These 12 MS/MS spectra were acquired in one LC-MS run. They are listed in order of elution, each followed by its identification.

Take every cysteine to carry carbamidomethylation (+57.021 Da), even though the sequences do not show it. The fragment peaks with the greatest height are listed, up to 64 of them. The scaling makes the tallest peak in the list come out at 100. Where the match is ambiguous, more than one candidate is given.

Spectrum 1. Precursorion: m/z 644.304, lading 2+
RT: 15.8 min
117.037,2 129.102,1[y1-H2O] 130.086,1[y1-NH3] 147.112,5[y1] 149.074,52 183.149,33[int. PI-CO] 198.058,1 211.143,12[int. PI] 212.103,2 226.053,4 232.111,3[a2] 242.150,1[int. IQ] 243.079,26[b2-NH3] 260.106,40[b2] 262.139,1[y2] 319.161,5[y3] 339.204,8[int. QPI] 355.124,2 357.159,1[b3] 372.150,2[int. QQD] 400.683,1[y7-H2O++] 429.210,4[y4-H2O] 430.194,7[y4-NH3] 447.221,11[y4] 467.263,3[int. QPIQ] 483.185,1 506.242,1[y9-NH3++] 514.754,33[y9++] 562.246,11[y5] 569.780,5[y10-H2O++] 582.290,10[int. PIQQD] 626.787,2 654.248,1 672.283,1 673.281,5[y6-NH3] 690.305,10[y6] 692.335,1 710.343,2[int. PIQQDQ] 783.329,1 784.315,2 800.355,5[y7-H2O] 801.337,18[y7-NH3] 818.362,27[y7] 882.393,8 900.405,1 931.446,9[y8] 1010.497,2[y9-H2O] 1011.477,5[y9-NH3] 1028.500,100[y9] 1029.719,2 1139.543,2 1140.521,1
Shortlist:
#1 MQPIQQDQGDK - very strong

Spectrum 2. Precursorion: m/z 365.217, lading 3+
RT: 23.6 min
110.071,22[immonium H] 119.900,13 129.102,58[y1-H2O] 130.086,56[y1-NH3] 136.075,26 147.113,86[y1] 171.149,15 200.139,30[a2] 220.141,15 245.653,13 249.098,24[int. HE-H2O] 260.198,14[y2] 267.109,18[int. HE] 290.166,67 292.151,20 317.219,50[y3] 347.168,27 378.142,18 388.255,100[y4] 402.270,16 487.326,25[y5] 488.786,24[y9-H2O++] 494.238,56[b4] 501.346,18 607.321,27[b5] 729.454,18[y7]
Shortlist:
#1 VQHEIVAGLK - very strong

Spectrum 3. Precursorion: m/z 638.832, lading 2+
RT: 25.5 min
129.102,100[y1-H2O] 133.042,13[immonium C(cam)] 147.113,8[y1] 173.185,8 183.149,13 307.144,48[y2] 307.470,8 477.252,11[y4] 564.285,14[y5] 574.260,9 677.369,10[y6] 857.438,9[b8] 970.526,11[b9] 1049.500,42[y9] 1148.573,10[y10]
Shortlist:
#1 KVENELSGICK - very strong

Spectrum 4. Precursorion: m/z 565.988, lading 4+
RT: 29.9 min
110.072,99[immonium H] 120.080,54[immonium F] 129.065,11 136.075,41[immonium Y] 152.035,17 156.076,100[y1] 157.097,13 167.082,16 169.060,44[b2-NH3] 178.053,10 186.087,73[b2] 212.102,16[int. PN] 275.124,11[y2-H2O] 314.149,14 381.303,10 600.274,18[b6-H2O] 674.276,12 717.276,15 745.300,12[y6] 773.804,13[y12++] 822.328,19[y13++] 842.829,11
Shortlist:
#1 GQTPSFPNEYEEHAHDEHH - strong

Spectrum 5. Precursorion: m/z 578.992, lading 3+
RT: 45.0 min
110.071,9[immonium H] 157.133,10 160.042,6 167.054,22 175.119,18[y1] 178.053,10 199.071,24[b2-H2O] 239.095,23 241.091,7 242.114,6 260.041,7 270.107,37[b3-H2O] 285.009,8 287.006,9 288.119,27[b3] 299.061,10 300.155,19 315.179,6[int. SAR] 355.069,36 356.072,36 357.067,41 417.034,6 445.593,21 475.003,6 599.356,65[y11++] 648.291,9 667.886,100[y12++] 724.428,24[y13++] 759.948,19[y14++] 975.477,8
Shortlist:
#1 (ac)-SSALHSARPLANTVIR - strong

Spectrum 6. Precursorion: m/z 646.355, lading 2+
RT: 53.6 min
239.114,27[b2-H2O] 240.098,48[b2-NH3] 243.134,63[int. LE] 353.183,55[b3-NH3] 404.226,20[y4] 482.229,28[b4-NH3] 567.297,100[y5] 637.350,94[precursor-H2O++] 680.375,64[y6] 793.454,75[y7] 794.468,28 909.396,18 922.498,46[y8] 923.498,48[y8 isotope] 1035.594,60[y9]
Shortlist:
#1 QQLELIYSAAR - very strong

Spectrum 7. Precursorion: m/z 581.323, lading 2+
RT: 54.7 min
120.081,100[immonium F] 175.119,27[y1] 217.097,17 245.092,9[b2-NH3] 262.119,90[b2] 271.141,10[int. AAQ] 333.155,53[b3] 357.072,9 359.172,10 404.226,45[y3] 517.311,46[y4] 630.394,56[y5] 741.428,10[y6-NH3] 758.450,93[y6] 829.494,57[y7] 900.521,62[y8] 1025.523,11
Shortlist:
#1 FNAAQLITQR - very strong

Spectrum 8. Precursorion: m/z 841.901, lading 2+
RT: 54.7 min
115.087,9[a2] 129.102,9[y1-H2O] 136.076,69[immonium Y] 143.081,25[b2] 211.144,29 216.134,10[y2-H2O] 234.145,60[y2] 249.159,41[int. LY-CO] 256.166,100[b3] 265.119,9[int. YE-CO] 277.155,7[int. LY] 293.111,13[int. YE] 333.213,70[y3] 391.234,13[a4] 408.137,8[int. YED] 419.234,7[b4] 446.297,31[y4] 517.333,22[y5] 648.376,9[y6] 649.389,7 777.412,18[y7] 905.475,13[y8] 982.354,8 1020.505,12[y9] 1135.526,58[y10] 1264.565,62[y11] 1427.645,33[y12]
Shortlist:
#1 AALYEDDQEMAIVSK - very strong

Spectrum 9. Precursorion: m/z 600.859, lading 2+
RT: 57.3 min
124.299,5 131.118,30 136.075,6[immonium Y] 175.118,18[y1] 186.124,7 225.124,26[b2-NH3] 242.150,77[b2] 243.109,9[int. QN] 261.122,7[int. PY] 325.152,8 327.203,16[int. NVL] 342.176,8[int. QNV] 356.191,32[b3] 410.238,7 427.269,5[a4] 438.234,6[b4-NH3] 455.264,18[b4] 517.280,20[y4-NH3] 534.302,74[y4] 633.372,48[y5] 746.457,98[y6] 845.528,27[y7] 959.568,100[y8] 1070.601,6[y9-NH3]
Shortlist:
#1 IQNVLVPYVR - very strong

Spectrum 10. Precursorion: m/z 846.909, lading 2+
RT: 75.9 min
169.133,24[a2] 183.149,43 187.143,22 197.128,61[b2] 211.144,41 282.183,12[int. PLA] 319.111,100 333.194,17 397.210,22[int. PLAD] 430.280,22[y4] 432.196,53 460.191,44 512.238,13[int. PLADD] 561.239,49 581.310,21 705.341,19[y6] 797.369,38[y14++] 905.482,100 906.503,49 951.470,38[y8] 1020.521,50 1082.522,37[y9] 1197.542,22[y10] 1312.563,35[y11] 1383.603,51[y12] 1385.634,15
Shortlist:
#1 VPLADDMFVCDALAR - very strong

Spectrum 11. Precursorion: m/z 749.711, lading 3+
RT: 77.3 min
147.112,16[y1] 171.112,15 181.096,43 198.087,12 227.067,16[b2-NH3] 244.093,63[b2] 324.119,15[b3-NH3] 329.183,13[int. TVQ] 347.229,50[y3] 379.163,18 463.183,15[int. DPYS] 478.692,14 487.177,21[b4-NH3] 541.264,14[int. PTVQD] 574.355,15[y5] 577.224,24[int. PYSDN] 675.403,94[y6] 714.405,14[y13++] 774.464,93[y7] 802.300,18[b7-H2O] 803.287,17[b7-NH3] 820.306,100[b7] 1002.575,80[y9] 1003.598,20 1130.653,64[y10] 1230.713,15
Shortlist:
#1 QDPYSDNPTVQDLVTQVSLK - strong

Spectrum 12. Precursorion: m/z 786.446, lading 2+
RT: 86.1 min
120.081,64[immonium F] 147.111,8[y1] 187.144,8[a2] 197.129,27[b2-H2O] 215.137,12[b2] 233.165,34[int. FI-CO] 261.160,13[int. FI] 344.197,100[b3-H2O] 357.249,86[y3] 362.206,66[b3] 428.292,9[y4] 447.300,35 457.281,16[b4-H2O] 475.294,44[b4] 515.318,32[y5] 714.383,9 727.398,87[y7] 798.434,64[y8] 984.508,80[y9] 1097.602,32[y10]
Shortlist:
#1 ITFILWAPDSAPIK - very strong

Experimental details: Virions purified by sucrose gradient, lysed in 0.5% SDS at 65°C, TCA precipitated, reduced with DTT, alkylated with iodoacetamide, trypsin digested; nanoLC-MS/MS on EASY-nLC 1200 with Q Exactive Plus, Mascot search. Conditions of this sample: organism: Medusavirus; material: purified virus particles; extract: whole virion proteins, tryptic digest; genome: AP018495. Proteins were subjected to digestion with trypsin. Instrument for these spectra: Q Exactive Plus.